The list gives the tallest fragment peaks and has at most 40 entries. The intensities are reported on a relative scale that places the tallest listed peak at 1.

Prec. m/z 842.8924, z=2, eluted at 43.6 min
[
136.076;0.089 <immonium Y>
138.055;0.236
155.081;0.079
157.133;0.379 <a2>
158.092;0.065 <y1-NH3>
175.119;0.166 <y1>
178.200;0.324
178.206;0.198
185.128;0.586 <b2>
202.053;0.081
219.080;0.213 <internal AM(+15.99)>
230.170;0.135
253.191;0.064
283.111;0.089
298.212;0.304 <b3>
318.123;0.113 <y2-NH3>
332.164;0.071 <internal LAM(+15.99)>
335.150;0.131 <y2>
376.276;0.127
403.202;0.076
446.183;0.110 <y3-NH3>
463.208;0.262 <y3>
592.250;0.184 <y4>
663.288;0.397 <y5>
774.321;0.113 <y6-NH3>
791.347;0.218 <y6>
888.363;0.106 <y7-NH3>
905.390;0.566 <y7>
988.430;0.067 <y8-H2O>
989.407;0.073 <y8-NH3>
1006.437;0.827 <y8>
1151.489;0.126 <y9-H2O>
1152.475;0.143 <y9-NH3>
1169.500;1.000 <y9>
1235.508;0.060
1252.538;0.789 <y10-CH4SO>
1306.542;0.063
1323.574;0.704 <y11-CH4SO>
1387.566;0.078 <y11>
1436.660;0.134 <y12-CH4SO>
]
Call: ALLAM(+15.99)YTNQAEQC(+57.02)R (firm)
Mods: oxidation on M5 and carbamidomethylation on C13
Calculated mass: 1683.7709 Da
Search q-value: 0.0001
Protein: Signal recognition particle subunit SRP72 (Srp72, F8VQC1)
Location: 311-324
Taxon: Mus musculus
Measured neutral mass: 1683.770 Da
Order taken from the database: A1-L2, A4-M5

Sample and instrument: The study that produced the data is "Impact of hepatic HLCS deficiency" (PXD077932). Sample from Mus musculus. Sample details: run type: fraction series; material: liver; genotype: Hlcs floxed; time: 24 h fasted; tmt mix: eGFP-injected control and iCre-injected Hlcs liver knockout; fraction: 8. Protein digestion was performed with trypsin. The measurements used Orbitrap Fusion Lumos as the mass spectrometer and HCD for fragmentation.